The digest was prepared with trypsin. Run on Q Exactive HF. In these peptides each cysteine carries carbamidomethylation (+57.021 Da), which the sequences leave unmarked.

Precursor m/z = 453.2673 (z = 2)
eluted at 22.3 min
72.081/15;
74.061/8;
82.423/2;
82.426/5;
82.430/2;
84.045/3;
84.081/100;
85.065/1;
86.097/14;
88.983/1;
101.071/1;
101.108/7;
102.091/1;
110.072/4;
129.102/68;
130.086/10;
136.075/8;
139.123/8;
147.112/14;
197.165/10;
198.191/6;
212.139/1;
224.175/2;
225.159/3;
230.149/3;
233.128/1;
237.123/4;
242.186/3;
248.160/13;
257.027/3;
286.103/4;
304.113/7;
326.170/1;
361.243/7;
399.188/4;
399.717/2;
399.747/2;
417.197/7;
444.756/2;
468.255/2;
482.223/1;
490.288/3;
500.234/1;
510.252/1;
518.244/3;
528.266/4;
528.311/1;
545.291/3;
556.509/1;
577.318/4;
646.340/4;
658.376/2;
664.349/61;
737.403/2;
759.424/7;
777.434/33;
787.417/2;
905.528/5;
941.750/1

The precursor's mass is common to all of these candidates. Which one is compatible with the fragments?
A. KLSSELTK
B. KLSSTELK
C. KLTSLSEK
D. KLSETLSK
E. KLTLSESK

A, i.e. KLSSELTK.

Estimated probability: 99%
Annotated peaks: imm. T 74.061, imm. E-H2O 84.045, imm. K-NH3 84.081, imm. L/I 86.097, a1 101.108, y1-H2O 129.102, y1-NH3 130.086, y1 147.112, b2-H2O 224.175, b2-NH3 225.159, y2-H2O 230.149, b2 242.186, y2 248.160, SSE-H2O internal 286.103, SSE internal 304.113, y3 361.243, LSSE internal 417.197, p-NH3^2 444.756, y4 490.288, b5-NH3 528.266, b5 545.291, y5 577.318, y6-H2O 646.340, b6 658.376, y6 664.349, b7 759.424, y7 777.434, p 905.528